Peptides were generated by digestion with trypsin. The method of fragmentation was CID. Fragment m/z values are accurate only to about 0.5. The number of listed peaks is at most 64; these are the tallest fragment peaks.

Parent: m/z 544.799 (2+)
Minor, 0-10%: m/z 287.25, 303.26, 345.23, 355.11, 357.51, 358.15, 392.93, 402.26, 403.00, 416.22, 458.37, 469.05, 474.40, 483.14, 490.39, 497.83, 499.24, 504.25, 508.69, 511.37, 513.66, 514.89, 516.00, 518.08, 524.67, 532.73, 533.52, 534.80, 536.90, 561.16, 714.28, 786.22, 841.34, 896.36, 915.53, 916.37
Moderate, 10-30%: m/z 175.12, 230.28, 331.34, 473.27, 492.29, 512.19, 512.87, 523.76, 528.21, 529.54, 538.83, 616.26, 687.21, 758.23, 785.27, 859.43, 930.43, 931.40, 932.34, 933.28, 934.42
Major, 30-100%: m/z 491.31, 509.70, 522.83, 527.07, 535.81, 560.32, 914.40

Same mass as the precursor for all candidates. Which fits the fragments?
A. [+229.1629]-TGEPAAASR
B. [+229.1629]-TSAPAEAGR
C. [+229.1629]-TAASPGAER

C = [+229.1629]-TAASPGAER. Ion matches (b and y): 4 for A, 6 for B and 12 for C.

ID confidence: confident, 99%
Identified fragments:
535.81 precursor-18^2+
914.40 b8
560.32 b4
473.27 b3
758.23 y8
687.21 y7
785.27 b7
512.19 y5-17
331.34 b1
175.12 y1
616.26 y6
402.26 b2
714.28 b6
303.26 a1
915.53 b8 iso1
287.25 y2-17
561.16 b4 iso1
474.40 b3 iso1
786.22 b7 iso1
358.15 y3-17
896.36 b8-18